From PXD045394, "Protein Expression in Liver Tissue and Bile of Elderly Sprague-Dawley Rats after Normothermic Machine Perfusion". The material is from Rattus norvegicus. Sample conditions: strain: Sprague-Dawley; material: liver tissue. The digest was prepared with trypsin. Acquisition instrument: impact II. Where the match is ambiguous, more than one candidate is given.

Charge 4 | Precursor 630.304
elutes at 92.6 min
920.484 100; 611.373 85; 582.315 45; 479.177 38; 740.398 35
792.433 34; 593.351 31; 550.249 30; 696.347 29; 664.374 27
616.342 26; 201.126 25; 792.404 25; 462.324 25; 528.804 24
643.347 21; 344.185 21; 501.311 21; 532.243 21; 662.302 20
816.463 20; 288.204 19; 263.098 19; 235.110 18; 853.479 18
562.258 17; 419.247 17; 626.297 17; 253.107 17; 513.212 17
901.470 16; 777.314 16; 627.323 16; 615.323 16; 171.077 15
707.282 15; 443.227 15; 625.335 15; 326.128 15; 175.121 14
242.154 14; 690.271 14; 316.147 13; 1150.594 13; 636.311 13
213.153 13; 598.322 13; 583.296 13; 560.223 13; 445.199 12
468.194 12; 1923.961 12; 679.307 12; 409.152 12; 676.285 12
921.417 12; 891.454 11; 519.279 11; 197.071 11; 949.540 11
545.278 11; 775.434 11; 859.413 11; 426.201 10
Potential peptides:
1) FDTDVELTYFHNGGILNYMIR, 99%
PTMs: none
Chemical formula: C115H168N28O34S
Theoretical neutral mass: 2517.1998 Da
Explained intensity: 23%
Backbone bonds with an ion: 10 of 20
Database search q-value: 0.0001
Matched peaks:
- 175.121: y1
- 235.110: a2
- 263.098: b2
- 288.204: y2
- 316.147: int(TDV)
- 409.152: int(NYM)
- 419.247: y3
- 479.177: b4
- 582.315: y4
- 696.347: y5
- 707.282: b6
- 792.404: y6-NH3
- 921.417: b8
- 1150.594: y10
- 1923.961: y16-NH3